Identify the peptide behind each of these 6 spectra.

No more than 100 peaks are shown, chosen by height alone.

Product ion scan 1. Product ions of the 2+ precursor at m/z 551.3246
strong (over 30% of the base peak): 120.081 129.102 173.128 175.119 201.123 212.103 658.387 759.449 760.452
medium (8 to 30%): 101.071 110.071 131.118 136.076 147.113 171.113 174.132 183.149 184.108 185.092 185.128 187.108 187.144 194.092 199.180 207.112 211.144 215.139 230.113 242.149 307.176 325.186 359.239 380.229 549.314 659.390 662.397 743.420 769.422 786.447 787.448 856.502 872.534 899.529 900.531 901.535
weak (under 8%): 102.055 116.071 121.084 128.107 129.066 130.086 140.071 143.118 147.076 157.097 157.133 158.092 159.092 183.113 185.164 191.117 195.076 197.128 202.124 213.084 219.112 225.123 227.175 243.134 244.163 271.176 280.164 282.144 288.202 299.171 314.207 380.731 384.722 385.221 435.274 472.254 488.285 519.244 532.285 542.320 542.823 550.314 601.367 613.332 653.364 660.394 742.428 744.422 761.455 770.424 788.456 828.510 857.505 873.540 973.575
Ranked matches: {"QTIPINFIR": "99%"}
PTMs: none | Molecular formula: C51H84N14O13 | Matched intensity: 34% | Cleavages seen: 8 of 8
Labelled peaks:
m/z 101.071: a1
m/z 120.081: Imm-F
m/z 121.084: Imm-F M+1
m/z 158.092: y1-NH3
m/z 175.119: y1
m/z 212.103: b2-H2O
m/z 213.084: b2-NH3
m/z 230.113: b2
m/z 271.176: y2-NH3
m/z 288.202: y2
m/z 325.186: b3-H2O
m/z 380.229: y6^2
m/z 380.731: y6^2 M+1
m/z 435.274: y3
m/z 472.254: int. PINF
m/z 488.285: int. INFI
m/z 532.285: y4-NH3
m/z 542.320: prec-H2O^2
m/z 542.823: prec-H2O^2 M+1
m/z 549.314: y4
m/z 550.314: y4 M+1
m/z 662.397: y5
m/z 742.428: y6-NH3
m/z 759.449: y6
m/z 760.452: y6 M+1
m/z 761.455: y6 M+2
m/z 872.534: y7
m/z 873.540: y7 M+1
m/z 973.575: y8

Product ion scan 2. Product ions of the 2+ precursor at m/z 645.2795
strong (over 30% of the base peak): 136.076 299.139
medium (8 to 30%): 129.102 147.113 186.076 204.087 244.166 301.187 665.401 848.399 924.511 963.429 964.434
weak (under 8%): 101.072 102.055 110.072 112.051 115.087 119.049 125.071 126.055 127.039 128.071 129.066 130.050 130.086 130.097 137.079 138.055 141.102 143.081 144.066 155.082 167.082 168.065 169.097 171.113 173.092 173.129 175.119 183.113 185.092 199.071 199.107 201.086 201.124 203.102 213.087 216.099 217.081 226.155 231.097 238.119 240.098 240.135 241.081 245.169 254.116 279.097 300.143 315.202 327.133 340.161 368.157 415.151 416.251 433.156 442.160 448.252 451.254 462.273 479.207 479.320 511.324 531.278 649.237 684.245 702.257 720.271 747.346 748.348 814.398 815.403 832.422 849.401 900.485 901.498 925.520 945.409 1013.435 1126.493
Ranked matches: {"YYDTSEDTAPK": "99%"}
PTMs: none | Molecular formula: C56H80N12O23 | Matched intensity: 64% | Cleavages seen: 9 of 10
Labelled peaks:
m/z 102.055: Imm-E
m/z 129.102: y1-H2O
m/z 130.086: y1-NH3
m/z 136.076: Imm-Y
m/z 137.079: Imm-Y M+1
m/z 141.102: int. AP-CO
m/z 147.113: y1
m/z 155.082: int. TA-H2O
m/z 169.097: int. AP
m/z 173.092: int. TA
m/z 199.071: int. DT-H2O
m/z 217.081: int. DT
m/z 226.155: y2-H2O
m/z 244.166: y2
m/z 245.169: y2 M+1
m/z 279.097: int. YD
m/z 299.139: a2
m/z 300.143: a2 M+1
m/z 315.202: y3
m/z 327.133: b2
m/z 416.251: y4
m/z 433.156: int. DTSE
m/z 442.160: b3
m/z 531.278: y5
m/z 747.346: y7
m/z 748.348: y7 M+1
m/z 848.399: y8
m/z 849.401: y8 M+1
m/z 945.409: y9-H2O
m/z 963.429: y9
m/z 964.434: y9 M+1
m/z 1126.493: y10

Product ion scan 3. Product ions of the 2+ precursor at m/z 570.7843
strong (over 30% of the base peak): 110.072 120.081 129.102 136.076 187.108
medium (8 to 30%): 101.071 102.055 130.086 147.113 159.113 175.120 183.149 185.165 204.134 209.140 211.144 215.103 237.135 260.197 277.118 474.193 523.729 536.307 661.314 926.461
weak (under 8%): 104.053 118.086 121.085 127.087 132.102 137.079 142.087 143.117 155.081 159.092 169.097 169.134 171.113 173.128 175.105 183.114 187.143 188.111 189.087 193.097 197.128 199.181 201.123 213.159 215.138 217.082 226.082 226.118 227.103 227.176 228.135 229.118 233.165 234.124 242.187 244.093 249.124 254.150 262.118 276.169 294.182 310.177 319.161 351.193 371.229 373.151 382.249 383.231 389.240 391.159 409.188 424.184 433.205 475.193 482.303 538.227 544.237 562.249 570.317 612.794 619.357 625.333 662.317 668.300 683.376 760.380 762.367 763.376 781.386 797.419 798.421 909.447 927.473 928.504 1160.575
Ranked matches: {"DVENFFEIK": "99%"}
PTMs: none | Molecular formula: C53H77N11O17 | Matched intensity: 43% | Cleavages seen: 7 of 8
Labelled peaks:
m/z 102.055: Imm-E
m/z 120.081: Imm-F
m/z 121.085: Imm-F M+1
m/z 129.102: y1-H2O
m/z 130.086: y1-NH3
m/z 147.113: y1
m/z 187.108: a2
m/z 188.111: a2 M+1
m/z 215.103: b2
m/z 242.187: y2-H2O
m/z 260.197: y2
m/z 371.229: y3-H2O
m/z 373.151: int. ENF-H2O
m/z 389.240: y3
m/z 391.159: int. ENF
m/z 409.188: int. NFF
m/z 424.184: int. FFE
m/z 536.307: y4
m/z 538.227: int. ENFF
m/z 683.376: y5
m/z 797.419: y6
m/z 798.421: y6 M+1
m/z 926.461: y7
m/z 927.473: y7 M+1

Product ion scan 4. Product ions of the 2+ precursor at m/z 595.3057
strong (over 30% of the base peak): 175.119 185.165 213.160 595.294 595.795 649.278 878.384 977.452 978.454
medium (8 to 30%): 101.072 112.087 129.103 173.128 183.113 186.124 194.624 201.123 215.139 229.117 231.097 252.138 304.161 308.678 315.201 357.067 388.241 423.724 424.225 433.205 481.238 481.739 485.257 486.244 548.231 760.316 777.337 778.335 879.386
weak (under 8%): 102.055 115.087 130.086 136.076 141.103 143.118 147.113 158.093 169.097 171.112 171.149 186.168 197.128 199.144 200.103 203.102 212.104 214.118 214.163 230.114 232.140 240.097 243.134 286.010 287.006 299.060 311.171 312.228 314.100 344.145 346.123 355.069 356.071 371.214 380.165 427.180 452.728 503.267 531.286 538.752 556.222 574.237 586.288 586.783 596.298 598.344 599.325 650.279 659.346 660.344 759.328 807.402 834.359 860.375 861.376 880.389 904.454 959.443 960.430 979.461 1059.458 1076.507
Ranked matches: {"LVVTQTDEER": "99%"}
PTMs: none | Molecular formula: C49H84N14O20 | Matched intensity: 58% | Cleavages seen: 8 of 9
Labelled peaks:
m/z 101.072: Imm-Q
m/z 102.055: Imm-E
m/z 112.087: Imm-R-NH3
m/z 158.093: y1-NH3
m/z 171.149: int. VV-CO
m/z 173.128: int. VT-CO
m/z 175.119: y1
m/z 183.113: int. VT-H2O
m/z 185.165: a2
m/z 186.168: a2 M+1
m/z 199.144: int. VV
m/z 201.123: int. VT
m/z 212.104: int. TQ-H2O
m/z 213.160: b2
m/z 214.163: b2 M+1
m/z 230.114: int. TQ
m/z 304.161: y2
m/z 312.228: b3
m/z 346.123: int. TDE
m/z 380.165: y6-H2O^2
m/z 433.205: y3
m/z 548.231: y4
m/z 649.278: y5
m/z 650.279: y5 M+1
m/z 759.328: y6-H2O
m/z 760.316: y6-NH3
m/z 777.337: y6
m/z 778.335: y6 M+1
m/z 860.375: y7-H2O
m/z 861.376: y7-H2O M+1
m/z 878.384: y7
m/z 879.386: y7 M+1
m/z 880.389: y7 M+2
m/z 959.443: y8-H2O
m/z 960.430: y8-NH3
m/z 977.452: y8
m/z 978.454: y8 M+1
m/z 979.461: y8 M+2

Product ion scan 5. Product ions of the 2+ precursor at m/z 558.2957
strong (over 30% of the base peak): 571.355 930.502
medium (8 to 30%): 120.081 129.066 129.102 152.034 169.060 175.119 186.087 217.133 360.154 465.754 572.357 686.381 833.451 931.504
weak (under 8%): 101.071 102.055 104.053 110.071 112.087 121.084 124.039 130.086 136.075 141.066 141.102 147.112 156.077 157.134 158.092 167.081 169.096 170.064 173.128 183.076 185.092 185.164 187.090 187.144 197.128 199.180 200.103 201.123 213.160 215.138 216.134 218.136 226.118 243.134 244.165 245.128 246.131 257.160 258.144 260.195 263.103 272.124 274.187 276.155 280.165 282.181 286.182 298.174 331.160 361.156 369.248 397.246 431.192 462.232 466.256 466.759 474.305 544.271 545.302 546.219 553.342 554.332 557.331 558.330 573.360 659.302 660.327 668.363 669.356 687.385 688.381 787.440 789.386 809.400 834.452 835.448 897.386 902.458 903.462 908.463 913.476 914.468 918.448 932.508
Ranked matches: {"GQPFDPSIVR": "99%"}
PTMs: none | Molecular formula: C50H78N14O15 | Matched intensity: 76% | Cleavages seen: 7 of 9
Labelled peaks:
m/z 101.071: Imm-Q
m/z 112.087: Imm-R-NH3
m/z 120.081: Imm-F
m/z 121.084: Imm-F M+1
m/z 158.092: a2
m/z 167.081: int. PS-H2O
m/z 169.060: b2-NH3
m/z 170.064: b2-NH3 M+1
m/z 173.128: int. SI-CO
m/z 175.119: y1
m/z 185.092: int. PS
m/z 185.164: int. IV-CO
m/z 186.087: b2
m/z 187.090: b2 M+1
m/z 201.123: int. SI
m/z 213.160: int. IV
m/z 217.133: int. PF-CO
m/z 218.136: int. PF-CO M+1
m/z 226.118: int. QP
m/z 245.128: int. PF
m/z 246.131: int. PF M+1
m/z 257.160: y2-NH3
m/z 263.103: int. FD
m/z 274.187: y2
m/z 280.165: int. PSI-H2O
m/z 286.182: y5^2
m/z 298.174: int. PSI
m/z 360.154: int. PFD
m/z 361.156: int. PFD M+1
m/z 397.246: int. PSIV
m/z 465.754: y8^2
m/z 466.256: y8^2 M+1
m/z 466.759: y8^2 M+2
m/z 474.305: y4
m/z 553.342: y5-H2O
m/z 554.332: y5-NH3
m/z 571.355: y5
m/z 572.357: y5 M+1
m/z 573.360: y5 M+2
m/z 669.356: y6-NH3
m/z 686.381: y6
m/z 687.385: y6 M+1
m/z 833.451: y7
m/z 834.452: y7 M+1
m/z 835.448: y7 M+2
m/z 913.476: y8-NH3
m/z 930.502: y8
m/z 931.504: y8 M+1
m/z 932.508: y8 M+2

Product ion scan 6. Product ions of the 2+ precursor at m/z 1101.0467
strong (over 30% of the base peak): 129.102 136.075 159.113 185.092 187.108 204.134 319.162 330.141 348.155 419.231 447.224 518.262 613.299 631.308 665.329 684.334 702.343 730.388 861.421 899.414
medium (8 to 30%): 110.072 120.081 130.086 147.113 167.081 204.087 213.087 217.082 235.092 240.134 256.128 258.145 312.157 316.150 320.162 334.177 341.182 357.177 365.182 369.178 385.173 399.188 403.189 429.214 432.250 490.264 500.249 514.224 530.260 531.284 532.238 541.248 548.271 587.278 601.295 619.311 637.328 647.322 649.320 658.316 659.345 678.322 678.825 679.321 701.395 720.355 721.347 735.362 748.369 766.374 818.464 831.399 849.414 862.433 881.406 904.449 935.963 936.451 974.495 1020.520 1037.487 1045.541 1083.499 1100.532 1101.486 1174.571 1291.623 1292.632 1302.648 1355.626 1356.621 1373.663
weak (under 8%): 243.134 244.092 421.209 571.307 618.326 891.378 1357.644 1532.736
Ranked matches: {"ALSSPDVSAAQEAIMAQQQQK": "90%"}
PTMs: none | Molecular formula: C91H153N27O34S | Matched intensity: 14% | Cleavages seen: 11 of 20
Labelled peaks:
m/z 129.102: y1-H2O
m/z 130.086: y1-NH3
m/z 147.113: y1
m/z 258.145: y2-NH3
m/z 341.182: b4-H2O
m/z 531.284: y4
m/z 659.345: y5
m/z 678.825: y12-NH3^2
m/z 679.321: y12-NH3^2 M+1
m/z 730.388: y6
m/z 766.374: y14^2
m/z 861.421: y7
m/z 974.495: y8
m/z 1045.541: y9
m/z 1174.571: y10
m/z 1302.648: y11
m/z 1373.663: y12

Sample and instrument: Sample: Drosophila melanogaster. Protein cleavage by trypsin. Fragmentation by HCD; spectra measured on Q Exactive.